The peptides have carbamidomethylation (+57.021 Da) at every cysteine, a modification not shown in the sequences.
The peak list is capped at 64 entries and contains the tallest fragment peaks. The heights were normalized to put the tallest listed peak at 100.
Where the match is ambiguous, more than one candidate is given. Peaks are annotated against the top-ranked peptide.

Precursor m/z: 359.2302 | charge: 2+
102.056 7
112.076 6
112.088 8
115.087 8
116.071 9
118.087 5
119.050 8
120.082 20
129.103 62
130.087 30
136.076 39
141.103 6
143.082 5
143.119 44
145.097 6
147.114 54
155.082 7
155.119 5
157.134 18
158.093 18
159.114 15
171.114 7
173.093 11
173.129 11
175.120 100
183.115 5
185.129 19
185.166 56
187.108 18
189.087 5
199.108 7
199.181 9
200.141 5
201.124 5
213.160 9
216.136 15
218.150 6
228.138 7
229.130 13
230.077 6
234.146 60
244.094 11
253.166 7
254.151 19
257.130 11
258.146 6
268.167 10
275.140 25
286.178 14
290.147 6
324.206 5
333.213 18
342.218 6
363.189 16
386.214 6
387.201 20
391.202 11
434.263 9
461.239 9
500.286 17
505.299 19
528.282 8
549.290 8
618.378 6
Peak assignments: 129.103 y1-H2O+, 234.146 y2+, 185.166 a2+, 147.114 y1+, 130.087 y1-NH3+, 505.299 y5+, 333.213 y3+, 216.136 y2-H2O+, 286.178 internal-LAT, 268.167 internal-LAT-H2O, 213.160 b2+, 434.263 y4+, 618.378 y6+
Candidate peptides:
- VLATVSK (99%)
Theoretical neutral mass: 716.4432 Da
Error: +3.6 ppm
Share of listed intensity explained: 36%
Bonds covered: 6 of 6
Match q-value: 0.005
Neutral mass: 716.446 Da
Residues whose order the peaks leave open: none

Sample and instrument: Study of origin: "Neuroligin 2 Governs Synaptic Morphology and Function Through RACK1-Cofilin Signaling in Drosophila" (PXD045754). Species of origin: Drosophila melanogaster. Experimental condition: extract: affinity pull-down. The digest was prepared with trypsin. These are HCD spectra acquired on Q Exactive.